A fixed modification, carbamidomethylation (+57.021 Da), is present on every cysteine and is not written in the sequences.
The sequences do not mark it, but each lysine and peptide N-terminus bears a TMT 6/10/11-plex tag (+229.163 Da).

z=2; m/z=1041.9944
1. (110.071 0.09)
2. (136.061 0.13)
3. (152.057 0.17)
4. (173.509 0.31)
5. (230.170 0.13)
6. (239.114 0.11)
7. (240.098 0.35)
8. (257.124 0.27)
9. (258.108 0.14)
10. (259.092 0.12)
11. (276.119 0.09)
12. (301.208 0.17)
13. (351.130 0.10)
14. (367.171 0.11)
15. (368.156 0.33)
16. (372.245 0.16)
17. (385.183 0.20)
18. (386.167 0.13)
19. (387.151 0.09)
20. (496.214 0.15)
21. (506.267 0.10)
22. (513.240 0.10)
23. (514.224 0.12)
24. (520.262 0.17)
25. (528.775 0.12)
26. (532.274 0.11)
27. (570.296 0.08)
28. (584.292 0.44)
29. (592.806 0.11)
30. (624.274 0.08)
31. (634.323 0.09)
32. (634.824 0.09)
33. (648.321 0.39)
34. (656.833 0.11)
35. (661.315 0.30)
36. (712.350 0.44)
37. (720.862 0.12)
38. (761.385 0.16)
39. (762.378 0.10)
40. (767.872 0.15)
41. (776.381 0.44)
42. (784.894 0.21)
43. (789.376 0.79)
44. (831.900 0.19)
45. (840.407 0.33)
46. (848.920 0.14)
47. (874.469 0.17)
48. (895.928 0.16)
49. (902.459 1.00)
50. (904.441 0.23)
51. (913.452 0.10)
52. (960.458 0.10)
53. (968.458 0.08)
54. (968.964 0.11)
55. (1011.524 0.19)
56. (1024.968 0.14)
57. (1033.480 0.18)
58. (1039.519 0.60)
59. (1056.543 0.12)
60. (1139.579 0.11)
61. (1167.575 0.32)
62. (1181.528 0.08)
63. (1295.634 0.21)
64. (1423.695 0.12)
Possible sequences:
1. AACEQLHQQQQQQQE (0.99)
Formula: C81[13C]4H136N27[15N]O31S; Monoisotopic mass: 2081.9752 Da; Share of listed intensity explained: 72%; Bond coverage: 14 of 14; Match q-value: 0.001; Source protein: Transcriptional activator protein Pur-alpha (PURA, Q00577); Protein positions: 290-304; Neutral mass: 2081.974 Da; Residues whose order the peaks leave open: none
What each peak is: 276.119 [y2] | 1181.528 [y9] | 301.208 [b1] | 372.245 [b2] | 532.274 [b3] | 661.315 [b4] | 789.376 [b5] | 902.459 [b6] | 1039.519 [b7] | 520.262 [b7^2+] | 1167.575 [b8] | 584.292 [b8^2+] | 1295.634 [b9] | 648.321 [b9^2+] | 1423.695 [b10] | 712.350 [b10^2+] | 776.381 [b11^2+] | 840.407 [b12^2+] | 904.441 [b13^2+] | 968.458 [b14^2+] | 258.108 [y2-H2O] | 259.092 [y2-NH3] | 386.167 [y3-H2O] | 387.151 [y3-NH3] | 514.224 [y4-H2O] | 767.872 [b11-NH3^2+] | 831.900 [b12-NH3^2+] | 895.928 [b13-NH3^2+] | 761.385 [a5] | 874.469 [a6] | 1011.524 [a7] | 1139.579 [a8] | 1033.480 [parent-NH3^2+] | 257.124 [QQ internal] | 385.183 [QQQ internal] | 513.240 [QQQQ internal] | 110.071 [immonium H] | 230.170 [intact tag] | 968.964 [b14^2+ iso1]

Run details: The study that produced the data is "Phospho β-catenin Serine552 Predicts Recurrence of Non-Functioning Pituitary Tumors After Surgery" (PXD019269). Taxon: Homo sapiens. Proteins were subjected to digestion with trypsin. Instrument used: LTQ Orbitrap. Fragmentation used: HCD.